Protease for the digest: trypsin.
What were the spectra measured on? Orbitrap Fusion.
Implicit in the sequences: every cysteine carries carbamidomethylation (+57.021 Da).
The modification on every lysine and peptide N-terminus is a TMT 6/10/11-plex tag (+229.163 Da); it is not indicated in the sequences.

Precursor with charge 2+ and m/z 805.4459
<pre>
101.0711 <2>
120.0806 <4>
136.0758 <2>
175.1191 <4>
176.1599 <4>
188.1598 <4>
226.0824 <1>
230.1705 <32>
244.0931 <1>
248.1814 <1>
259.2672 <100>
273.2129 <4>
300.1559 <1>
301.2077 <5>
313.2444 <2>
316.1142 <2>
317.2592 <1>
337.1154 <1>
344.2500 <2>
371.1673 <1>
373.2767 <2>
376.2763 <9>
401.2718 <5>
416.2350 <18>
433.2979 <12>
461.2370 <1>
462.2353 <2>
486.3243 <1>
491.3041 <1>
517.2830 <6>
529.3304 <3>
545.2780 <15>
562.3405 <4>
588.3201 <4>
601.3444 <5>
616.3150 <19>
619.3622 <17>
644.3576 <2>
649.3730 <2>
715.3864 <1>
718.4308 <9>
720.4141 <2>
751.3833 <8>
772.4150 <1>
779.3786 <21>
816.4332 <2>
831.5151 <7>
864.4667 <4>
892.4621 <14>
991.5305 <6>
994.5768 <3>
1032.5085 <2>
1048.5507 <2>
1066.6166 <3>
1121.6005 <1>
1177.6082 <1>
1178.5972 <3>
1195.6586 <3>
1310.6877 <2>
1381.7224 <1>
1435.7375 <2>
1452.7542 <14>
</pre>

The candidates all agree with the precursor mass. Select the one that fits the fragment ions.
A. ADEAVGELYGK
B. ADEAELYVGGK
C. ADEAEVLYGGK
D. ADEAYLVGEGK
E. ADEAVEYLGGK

Candidate D: ADEAYLVGEGK. Count of matched b and y ions: 10 for A, 8 for B, 8 for C, 15 for D and 9 for E.

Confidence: 0.99
Fragment annotation:
imm(Y): 136.0758
internal GEG-H2O: 226.0824
tag ion: 230.1705
internal GEG: 244.0931
a1: 273.2129
b1: 301.2077
internal DEA: 316.1142
y1: 376.2763
b2: 416.2350
y2: 433.2979
a3: 517.2830
b3: 545.2780
y3: 562.3405
a4: 588.3201
b4: 616.3150
y4: 619.3622
y5: 718.4308
a5: 751.3833
b5: 779.3786
y6: 831.5151
a6: 864.4667
b6: 892.4621
b7: 991.5305
y7: 994.5768
b8: 1048.5507